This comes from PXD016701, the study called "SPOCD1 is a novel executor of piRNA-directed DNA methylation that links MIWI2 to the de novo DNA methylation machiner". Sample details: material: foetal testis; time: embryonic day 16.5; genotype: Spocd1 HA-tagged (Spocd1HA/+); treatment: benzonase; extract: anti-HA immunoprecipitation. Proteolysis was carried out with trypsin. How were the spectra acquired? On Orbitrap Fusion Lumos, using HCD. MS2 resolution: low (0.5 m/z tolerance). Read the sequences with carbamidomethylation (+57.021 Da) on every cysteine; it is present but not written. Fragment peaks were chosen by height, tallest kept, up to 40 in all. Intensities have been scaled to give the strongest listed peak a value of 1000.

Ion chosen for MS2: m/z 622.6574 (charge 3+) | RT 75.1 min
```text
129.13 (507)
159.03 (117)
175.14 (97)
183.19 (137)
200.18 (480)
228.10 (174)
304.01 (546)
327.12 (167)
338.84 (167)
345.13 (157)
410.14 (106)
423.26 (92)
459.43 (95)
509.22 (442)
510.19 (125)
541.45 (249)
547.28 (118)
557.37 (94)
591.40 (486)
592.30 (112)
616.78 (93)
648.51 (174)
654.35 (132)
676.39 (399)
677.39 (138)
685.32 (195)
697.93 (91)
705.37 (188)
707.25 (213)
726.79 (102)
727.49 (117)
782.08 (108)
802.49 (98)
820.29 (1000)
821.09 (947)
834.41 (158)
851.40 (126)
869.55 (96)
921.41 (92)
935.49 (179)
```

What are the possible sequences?
KVWSALPYTICKDER [confident]

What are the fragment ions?
820.29 [y(6)], 304.01 [y(2)], 591.40 [y(9)++], 200.18 [a(2)], 707.25 [y(5)], 685.32 [b(6)], 228.10 [b(2)], 547.28 [y(4)], 159.03 [Imm-W], 782.08 [b(13)++], 726.79 [y(12)++], 175.14 [y(1)], 869.55 [y(14)++], 616.78 [precursor-H2O+++], 921.41 [y(7)]

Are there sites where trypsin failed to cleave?
Missed after K1 and K12; count 2.

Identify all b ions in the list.
b2, b6 and b13.

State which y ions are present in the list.
y1, y2, y4, y5, y6, y7, y9, y12 and y14.

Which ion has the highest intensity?
What appears at m/z 820.29 is y(6), namely the last 6 residues (ICKDER), charge 1+.